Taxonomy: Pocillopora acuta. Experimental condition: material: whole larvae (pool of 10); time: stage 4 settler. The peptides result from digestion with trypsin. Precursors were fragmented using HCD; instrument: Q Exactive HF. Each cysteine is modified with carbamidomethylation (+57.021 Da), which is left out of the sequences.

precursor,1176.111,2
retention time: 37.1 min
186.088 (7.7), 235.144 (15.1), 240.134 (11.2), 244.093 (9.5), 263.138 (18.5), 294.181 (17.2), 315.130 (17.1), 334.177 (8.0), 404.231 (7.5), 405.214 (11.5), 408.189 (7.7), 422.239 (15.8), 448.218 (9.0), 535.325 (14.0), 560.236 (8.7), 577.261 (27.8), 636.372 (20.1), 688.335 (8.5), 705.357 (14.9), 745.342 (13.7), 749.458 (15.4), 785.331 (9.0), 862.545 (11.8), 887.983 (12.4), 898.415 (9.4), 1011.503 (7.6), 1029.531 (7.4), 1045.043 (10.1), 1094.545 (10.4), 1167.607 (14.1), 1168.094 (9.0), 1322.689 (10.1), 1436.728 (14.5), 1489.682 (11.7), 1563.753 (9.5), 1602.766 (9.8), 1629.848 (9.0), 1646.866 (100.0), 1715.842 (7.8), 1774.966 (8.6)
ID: YVANEKPINSEEDILTLQFK [very strong, 99%]
Formula: C106H167N25O35
Cleavages seen: 13 of 19
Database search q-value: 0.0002
Protein match: EGF-like domain-containing protein (pdam_00004886, A0A3M6TMA0)
Neutral mass: 2350.207 Da
Residues the ladder does not order: Y1-V2, P7-I8, S10-D13, F19-K20
Annotated peaks: 1646.866 y14 | 577.261 b5 | 636.372 y5 | 263.138 b2 | 294.181 y2 | 315.130 int ANE | 422.239 y3 | 749.458 y6 | 235.144 a2 | 705.357 b6 | 1436.728 y12 | 1167.607 parent-NH3++ | 535.325 y4 | 745.342 b13++ | 887.983 y15++ | 862.545 y7 | 1489.682 b13 | 405.214 y3-NH3 | 1094.545 b19-NH3++ | 1045.043 y18++ | 1322.689 y11 | 1602.766 b14 | 244.093 int NE | 448.218 b4 | 1629.848 y14-NH3 | 560.236 b5-NH3 | 1774.966 y15 | 688.335 b6-NH3 | 334.177 b3 | 1715.842 b15 | 186.088 int AN | 404.231 y3-H2O | 1029.531 b9